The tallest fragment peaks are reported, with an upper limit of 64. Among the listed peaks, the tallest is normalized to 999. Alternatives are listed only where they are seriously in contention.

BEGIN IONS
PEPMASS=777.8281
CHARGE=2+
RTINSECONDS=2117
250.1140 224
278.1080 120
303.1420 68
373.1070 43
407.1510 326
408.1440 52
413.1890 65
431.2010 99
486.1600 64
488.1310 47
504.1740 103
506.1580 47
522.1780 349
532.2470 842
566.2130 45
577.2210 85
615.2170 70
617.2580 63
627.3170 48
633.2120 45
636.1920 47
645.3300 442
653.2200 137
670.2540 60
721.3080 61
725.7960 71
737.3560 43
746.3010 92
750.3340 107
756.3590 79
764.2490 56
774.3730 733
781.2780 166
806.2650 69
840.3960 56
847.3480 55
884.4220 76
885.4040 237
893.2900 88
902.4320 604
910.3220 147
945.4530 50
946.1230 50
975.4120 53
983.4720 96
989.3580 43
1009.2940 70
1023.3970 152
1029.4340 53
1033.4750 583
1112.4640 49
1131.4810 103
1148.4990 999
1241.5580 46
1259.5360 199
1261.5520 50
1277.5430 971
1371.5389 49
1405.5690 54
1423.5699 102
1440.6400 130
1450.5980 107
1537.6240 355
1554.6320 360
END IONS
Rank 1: NYEDMQEITQHF
Assignment confidence: 0.99
Also possible: none in contention
Modifications: none; Precursor error: -2.6 ppm; Cleavages seen: 9 of 11; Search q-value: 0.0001; Neutral mass: 1553.642 Da
Assignments: y2 at 303.1420; y3 at 431.2010; y4 at 532.2470; y5 at 645.3300; y6 at 774.3730; y7 at 902.4320; y8 at 1033.4750; y9 at 1148.4990; y10 at 1277.5430; b2 at 278.1080; b3 at 407.1510; b4 at 522.1780; b5 at 653.2200; b6 at 781.2780; b7 at 910.3220; b8 at 1023.3970; y3-H2O at 413.1890; y5-H2O at 627.3170; y6-H2O at 756.3590; y7-H2O at 884.4220; y7-NH3 at 885.4040; y9-NH3 at 1131.4810; y10-H2O at 1259.5360; y11-NH3 at 1423.5699; b4-H2O at 504.1740; b5-NH3 at 636.1920; b6-NH3 at 764.2490; b7-NH3 at 893.2900; b11-H2O at 1371.5389; a2 at 250.1140; prec at 1554.6320; internal YED at 408.1440

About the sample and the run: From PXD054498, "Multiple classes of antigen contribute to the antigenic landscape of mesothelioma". Taxonomy: Homo sapiens. Recorded for this sample: material: pleural effusion cells; clinical group: epithelioid malignant pleural mesothelioma; extract: HLA class I peptides (W6/32 immunoprecipitation). These peptides were analyzed without prior protease digestion. Spectrometer: Bruker Daltonics timsTOF series.